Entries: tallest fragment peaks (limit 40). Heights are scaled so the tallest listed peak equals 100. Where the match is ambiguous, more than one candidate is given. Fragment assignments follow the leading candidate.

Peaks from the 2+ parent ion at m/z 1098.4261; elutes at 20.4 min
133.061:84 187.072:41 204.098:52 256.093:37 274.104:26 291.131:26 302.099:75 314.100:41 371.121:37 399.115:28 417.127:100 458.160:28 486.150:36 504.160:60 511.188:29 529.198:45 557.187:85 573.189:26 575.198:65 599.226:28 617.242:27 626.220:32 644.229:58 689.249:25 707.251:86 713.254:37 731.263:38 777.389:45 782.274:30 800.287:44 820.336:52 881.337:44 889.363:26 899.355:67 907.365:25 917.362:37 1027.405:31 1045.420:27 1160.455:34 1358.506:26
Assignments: [(133.061, "y1"), (187.072, "y2-NH3"), (204.098, "y2"), (274.104, "y3-NH3"), (291.131, "y3"), (302.099, "DGE internal"), (417.127, "DGED internal"), (511.188, "b8-H2O"), (529.198, "b8"), (575.198, "y6-NH3"), (626.220, "b9-H2O"), (644.229, "b9"), (707.251, "y7"), (713.254, "b10-H2O"), (731.263, "b10"), (800.287, "b11-H2O"), (820.336, "y8"), (889.363, "y9-H2O"), (899.355, "b12-H2O"), (907.365, "y9"), (917.362, "b12"), (1027.405, "b13-H2O"), (1045.420, "b13"), (1160.455, "b14"), (1358.506, "b16-H2O")]
ID: AGGGGGGDDSSVQDESLDGEDSAN (confident)
Modified residues: none
Formula: C82H126N26O45
Calculated mass: 2194.8370 Da
Precursor error: +0.3 ppm
Cleavages seen: 12 of 23
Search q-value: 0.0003
Protein match: Zipper, isoform I (zip, A0A0B4K7Q4)
Organism: Drosophila melanogaster
Residues whose order the peaks leave open: A1-D8, S11-V12, D18-D21

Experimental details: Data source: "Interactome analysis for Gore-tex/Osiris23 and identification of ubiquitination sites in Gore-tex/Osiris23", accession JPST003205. The sample was obtained from Drosophila melanogaster. Recorded for this sample: strain: Schneider 2 (S2) cells; material: cultured cells; medium: Sf-900II serum-free medium. The proteins had been digested by trypsin.